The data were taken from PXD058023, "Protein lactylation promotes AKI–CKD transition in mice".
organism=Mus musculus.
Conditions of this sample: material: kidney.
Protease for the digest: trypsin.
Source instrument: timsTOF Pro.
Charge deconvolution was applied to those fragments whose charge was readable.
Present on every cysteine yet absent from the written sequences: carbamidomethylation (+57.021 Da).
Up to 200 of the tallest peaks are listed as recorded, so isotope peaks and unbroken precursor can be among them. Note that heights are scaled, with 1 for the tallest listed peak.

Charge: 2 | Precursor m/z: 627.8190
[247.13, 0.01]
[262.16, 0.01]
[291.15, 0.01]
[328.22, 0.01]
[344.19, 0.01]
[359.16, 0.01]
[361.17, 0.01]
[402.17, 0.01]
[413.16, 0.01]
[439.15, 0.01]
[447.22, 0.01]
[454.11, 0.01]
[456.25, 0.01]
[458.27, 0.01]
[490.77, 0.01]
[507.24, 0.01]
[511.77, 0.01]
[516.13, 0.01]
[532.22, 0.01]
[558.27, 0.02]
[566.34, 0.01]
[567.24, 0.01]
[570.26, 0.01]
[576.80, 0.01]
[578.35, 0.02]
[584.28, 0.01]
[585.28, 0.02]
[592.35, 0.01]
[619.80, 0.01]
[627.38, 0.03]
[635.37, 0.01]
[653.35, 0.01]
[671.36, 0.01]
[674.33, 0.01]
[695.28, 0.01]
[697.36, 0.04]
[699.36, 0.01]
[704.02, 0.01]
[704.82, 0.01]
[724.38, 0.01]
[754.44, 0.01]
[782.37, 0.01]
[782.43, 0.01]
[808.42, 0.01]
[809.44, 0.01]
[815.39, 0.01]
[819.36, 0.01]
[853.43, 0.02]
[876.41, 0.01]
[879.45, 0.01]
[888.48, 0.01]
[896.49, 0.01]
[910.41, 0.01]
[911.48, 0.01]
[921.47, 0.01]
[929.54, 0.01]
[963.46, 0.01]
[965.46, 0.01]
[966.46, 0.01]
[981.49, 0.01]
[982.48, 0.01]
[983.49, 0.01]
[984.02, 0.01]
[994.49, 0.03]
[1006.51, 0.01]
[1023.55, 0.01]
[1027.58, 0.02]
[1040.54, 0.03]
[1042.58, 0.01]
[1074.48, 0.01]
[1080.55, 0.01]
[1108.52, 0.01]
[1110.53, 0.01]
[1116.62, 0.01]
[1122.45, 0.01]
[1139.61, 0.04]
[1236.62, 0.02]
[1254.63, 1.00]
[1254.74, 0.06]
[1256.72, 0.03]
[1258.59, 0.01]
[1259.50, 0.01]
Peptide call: DVEK[+86.0368]LHADNK
P(correct): 35%
Measured neutral mass: 1253.623 Da
Peak identities: 447.22 = y4 | 584.28 = y5 | 697.36 = y6 | 911.48 = y7 | 456.25 = y7^2 | 1040.54 = y8 | 1139.61 = y9 | 558.27 = b4 | 671.36 = b5 | 808.42 = b6 | 879.45 = b7 | 994.49 = b8 | 1108.52 = b9 | 359.16 = y3-NH3 | 511.77 = y8-H2O^2 | 653.35 = b5-H2O | 1254.63 = precursor